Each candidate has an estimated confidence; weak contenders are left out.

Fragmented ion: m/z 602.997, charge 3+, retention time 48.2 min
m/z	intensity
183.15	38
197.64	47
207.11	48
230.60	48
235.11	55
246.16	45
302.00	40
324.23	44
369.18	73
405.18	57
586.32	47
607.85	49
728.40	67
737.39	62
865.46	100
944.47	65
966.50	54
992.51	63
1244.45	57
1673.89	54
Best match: M(ox)SGIPILITGATGYIGAR
Confidence: 0.90
PTMs: oxidation on M1; Molecular formula: C80H135N21O24S; Calculated mass: 1805.9710 Da; Matched intensity: 39%; Bond coverage: 6 of 17; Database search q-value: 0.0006; Protein's organism: Chlorobaculum tepidum; Precursor neutral mass: 1805.969 Da; Order not fixed by the main ion series: M1-I4, P5-L7, G10-A11, T12-G16, A17-R18
Ions assigned: 246.16 = y2 | 737.39 = y7 | 865.46 = y9 | 966.50 = y10 | 405.18 = b4 | 728.40 = b7 | 324.23 = int IPI

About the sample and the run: In terms of species, the sample is from Chlorobaculum tepidum TLS. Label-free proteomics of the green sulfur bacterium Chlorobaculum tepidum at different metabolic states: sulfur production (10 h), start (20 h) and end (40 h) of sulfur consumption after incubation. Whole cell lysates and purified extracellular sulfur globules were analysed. Sample conditions: material: extracellular sulfur globules; time: 40 hours post incubation. Enzyme: trypsin. Fragmentation method: HCD.